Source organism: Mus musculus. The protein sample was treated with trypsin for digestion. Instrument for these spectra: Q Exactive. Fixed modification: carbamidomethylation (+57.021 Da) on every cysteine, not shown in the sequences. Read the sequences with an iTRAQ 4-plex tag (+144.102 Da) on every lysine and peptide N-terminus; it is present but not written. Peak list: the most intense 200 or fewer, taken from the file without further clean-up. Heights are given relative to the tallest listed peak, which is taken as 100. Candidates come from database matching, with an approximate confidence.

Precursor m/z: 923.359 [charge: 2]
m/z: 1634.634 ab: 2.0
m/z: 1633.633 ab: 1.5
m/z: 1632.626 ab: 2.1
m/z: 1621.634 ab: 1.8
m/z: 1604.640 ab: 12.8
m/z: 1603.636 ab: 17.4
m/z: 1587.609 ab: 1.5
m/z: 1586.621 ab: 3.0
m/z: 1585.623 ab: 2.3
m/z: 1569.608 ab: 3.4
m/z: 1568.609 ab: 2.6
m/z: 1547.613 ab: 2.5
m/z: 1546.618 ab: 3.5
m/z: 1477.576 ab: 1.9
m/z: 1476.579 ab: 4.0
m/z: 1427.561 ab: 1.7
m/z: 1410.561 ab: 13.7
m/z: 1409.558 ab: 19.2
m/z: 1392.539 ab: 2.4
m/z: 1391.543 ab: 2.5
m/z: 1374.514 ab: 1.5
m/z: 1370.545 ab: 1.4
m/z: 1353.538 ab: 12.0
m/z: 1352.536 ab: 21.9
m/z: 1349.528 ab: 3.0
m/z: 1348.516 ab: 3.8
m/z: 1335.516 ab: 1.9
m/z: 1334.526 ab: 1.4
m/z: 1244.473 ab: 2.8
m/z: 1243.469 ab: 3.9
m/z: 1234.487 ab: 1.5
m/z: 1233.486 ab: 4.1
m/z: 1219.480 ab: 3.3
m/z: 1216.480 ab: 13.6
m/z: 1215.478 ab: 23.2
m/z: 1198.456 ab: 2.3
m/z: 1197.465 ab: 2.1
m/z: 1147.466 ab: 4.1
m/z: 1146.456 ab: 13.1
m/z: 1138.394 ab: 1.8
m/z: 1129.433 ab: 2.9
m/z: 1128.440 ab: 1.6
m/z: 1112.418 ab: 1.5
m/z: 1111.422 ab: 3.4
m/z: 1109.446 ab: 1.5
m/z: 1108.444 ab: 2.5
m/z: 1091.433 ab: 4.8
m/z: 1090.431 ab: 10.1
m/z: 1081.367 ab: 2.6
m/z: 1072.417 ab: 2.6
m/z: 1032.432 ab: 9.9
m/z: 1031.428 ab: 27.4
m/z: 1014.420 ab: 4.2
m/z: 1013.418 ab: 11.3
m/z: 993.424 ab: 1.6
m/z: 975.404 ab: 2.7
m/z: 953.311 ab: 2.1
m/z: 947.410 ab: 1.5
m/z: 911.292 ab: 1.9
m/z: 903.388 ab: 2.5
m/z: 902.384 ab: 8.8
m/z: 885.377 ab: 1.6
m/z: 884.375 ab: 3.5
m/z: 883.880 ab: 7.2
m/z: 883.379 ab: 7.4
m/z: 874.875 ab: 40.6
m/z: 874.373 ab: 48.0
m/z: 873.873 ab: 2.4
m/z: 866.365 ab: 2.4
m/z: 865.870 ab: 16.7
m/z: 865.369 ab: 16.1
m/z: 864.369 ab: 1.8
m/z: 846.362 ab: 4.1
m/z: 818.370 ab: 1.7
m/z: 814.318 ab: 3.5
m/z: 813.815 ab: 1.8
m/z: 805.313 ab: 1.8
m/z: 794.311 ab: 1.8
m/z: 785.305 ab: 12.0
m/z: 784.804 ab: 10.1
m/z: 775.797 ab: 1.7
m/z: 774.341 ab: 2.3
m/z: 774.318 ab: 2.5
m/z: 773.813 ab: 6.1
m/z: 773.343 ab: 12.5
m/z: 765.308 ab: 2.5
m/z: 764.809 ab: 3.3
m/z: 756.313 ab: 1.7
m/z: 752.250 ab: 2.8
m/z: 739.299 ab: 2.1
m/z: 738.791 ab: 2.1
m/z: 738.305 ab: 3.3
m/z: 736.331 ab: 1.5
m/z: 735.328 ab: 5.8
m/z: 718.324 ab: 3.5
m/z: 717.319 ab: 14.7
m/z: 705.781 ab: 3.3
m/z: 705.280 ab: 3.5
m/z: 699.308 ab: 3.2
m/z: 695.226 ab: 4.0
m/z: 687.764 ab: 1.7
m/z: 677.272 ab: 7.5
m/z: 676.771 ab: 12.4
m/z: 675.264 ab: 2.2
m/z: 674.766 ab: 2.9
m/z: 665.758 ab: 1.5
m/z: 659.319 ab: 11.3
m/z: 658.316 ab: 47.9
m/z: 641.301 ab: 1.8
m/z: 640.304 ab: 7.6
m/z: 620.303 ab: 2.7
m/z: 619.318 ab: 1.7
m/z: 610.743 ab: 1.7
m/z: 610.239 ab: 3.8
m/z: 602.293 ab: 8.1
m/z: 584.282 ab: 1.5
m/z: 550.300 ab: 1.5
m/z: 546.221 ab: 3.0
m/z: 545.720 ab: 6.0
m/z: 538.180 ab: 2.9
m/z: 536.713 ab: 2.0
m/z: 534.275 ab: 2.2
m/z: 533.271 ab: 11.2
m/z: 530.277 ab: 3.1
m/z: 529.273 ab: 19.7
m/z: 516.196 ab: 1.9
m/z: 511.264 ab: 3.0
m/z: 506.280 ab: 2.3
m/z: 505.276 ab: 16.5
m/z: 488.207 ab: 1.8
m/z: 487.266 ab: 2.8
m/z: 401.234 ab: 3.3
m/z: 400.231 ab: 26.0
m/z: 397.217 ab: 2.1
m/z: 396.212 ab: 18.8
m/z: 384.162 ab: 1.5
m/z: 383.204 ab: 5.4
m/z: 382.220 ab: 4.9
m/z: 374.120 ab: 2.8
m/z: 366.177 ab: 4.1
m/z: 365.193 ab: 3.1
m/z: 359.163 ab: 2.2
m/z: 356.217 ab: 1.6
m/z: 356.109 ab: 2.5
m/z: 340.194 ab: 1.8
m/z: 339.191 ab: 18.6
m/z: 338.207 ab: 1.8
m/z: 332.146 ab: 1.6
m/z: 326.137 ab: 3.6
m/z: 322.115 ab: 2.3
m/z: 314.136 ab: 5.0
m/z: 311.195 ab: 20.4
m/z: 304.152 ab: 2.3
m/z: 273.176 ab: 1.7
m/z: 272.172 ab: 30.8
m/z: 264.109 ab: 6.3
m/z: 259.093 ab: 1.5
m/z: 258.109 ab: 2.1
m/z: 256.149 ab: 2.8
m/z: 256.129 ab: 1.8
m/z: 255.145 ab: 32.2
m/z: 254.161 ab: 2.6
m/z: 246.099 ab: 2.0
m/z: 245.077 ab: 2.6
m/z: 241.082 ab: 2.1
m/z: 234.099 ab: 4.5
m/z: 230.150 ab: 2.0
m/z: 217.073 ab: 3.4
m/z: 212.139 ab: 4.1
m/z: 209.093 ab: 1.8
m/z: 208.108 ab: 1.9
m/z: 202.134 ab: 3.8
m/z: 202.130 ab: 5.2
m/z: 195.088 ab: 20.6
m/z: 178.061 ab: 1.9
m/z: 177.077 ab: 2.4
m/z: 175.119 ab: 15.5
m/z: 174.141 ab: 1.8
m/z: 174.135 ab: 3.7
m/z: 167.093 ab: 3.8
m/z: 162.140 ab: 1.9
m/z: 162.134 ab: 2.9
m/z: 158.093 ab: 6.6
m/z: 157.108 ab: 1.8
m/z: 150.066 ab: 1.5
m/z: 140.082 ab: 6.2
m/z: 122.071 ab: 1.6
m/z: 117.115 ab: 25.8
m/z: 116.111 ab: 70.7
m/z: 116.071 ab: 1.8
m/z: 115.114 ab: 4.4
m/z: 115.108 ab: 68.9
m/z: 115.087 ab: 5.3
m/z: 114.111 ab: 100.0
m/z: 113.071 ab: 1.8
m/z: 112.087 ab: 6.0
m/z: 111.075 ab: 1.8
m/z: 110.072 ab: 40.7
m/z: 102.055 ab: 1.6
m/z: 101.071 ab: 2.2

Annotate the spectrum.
{"175.119": "y1+ +R", "272.172": "y2+ +P", "400.231": "y3+ +Q", "529.273": "y4+ +E", "658.316": "y5+ +E", "773.343": "y6+ +D", "902.384": "y7+ +E", "1031.428": "y8+ +E", "1146.456": "y9+ +D", "202.130": "b1+ +G", "339.191": "b2+ +H", "396.212": "b3+ +G", "533.271": "b4+ +H", "157.108": "y1-H2O+", "158.093": "y1-NH3+", "254.161": "y2-H2O+", "255.145": "y2-NH3+", "382.220": "y3-H2O+", "383.204": "y3-NH3+", "511.264": "y4-H2O+", "640.304": "y5-H2O+", "756.313": "y6-NH3+", "1013.418": "y8-H2O+", "1128.440": "y9-H2O+", "1129.433": "y9-NH3+", "1215.478": "y10-H3PO4+", "1352.536": "y11-H3PO4+", "676.771": "y11-H3PO4++", "1409.558": "y12-H3PO4+", "705.280": "y12-H3PO4++", "1546.618": "y13-H3PO4+", "773.813": "y13-H3PO4++", "602.293": "b5-H3PO4+", "717.319": "b6-H3PO4+", "846.362": "b7-H3PO4+", "975.404": "b8-H3PO4+", "488.207": "b8-H3PO4++", "1090.431": "b9-H3PO4+", "545.720": "b9-H3PO4++", "1219.480": "b10-H3PO4+", "610.239": "b10-H3PO4++", "1348.516": "b11-H3PO4+", "674.766": "b11-H3PO4++", "1476.579": "b12-H3PO4+", "738.791": "b12-H3PO4++", "174.135": "a1+", "311.195": "a2+", "505.276": "a4+", "874.373": "parent-H3PO4++", "167.093": "internal-HG-CO", "195.088": "internal-HG", "241.082": "internal-EE-H2O", "245.077": "internal-DE", "258.109": "internal-EQ", "259.093": "internal-EE", "332.146": "internal-HGH", "356.109": "internal-DEE-H2O", "374.120": "internal-DEE", "101.071": "imm Q", "102.055": "imm E", "110.072": "imm H", "112.087": "imm R-NH3", "114.111": "tag reporter", "115.108": "tag reporter", "115.114": "tag reporter", "116.111": "tag reporter", "117.115": "tag reporter", "111.075": "imm H isotope", "256.149": "y2-NH3+ isotope", "273.176": "y2+ isotope", "340.194": "b2+ isotope", "397.217": "b3+ isotope", "401.234": "y3+ isotope", "506.280": "a4+ isotope", "530.277": "y4+ isotope", "534.275": "b4+ isotope", "546.221": "b9-H3PO4++ isotope", "610.743": "b10-H3PO4++ isotope", "659.319": "y5+ isotope", "675.264": "b11-H3PO4++ isotope", "677.272": "y11-H3PO4++ isotope", "705.781": "y12-H3PO4++ isotope", "718.324": "b6-H3PO4+ isotope", "739.299": "b12-H3PO4++ isotope", "774.318": "y13-H3PO4++ isotope", "774.341": "y6+ isotope", "874.875": "parent-H3PO4++ isotope", "903.388": "y7+ isotope", "1014.420": "y8-H2O+ isotope", "1032.432": "y8+ isotope", "1091.433": "b9-H3PO4+ isotope", "1147.466": "y9+ isotope", "1216.480": "y10-H3PO4+ isotope", "1349.528": "b11-H3PO4+ isotope", "1353.538": "y11-H3PO4+ isotope", "1410.561": "y12-H3PO4+ isotope", "1477.576": "b12-H3PO4+ isotope", "1547.613": "y13-H3PO4+ isotope"}

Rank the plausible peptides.
GHGHS[+79.9663]DEEDEEQPR - confident

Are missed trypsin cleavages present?
No missed cleavages.